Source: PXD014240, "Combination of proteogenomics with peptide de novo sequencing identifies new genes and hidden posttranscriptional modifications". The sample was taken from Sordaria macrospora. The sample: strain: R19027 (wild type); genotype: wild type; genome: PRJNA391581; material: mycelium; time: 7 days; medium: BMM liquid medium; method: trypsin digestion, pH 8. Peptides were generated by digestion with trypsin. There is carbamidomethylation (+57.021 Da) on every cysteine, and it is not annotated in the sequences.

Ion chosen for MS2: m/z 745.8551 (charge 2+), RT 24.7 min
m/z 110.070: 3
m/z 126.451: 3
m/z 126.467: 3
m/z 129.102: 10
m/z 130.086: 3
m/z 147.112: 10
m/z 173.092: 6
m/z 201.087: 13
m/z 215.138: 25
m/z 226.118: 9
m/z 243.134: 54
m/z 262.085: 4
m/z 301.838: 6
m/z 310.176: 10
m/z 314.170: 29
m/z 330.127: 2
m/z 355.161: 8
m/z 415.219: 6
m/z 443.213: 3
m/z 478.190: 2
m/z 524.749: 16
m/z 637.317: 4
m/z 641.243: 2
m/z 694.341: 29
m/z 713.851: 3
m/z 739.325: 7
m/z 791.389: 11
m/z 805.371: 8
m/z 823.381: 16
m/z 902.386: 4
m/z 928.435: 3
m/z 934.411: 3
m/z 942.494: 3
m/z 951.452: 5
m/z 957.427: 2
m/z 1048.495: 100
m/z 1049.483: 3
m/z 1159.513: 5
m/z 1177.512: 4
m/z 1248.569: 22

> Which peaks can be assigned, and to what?
y1+ at 147.112; y2+ at 310.176; y5+ at 637.317; y6+ at 694.341; y7+ at 823.381; y9+ at 1048.495; y9++ at 524.749; y11+ at 1248.569; b2+ at 243.134; b3+ at 314.170; b4+ at 443.213; y1-H2O+ at 129.102; y1-NH3+ at 130.086; y7-H2O+ at 805.371; y10-H2O+ at 1159.513; b9-NH3+ at 934.411; a2+ at 215.138; a4+ at 415.219; internal EA-CO at 173.092; internal EA at 201.087; internal PQ at 226.118; internal EAE at 330.127; internal EPQ at 355.161

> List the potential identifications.
LEAEPQEGPTEYK
Confidence: confident, 99%

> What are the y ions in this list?
y1, y2, y5, y6, y7, y9 and y11.

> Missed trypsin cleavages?
Missed cleavages: none.

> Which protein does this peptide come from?
Tr-type G domain-containing protein (SMACR_04878, A0A8S8ZWD7), residues 24 to 36.

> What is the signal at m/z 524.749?
At m/z 524.749: y9++, corresponding to the last 9 residues (PQEGPTEYK), charge 2+.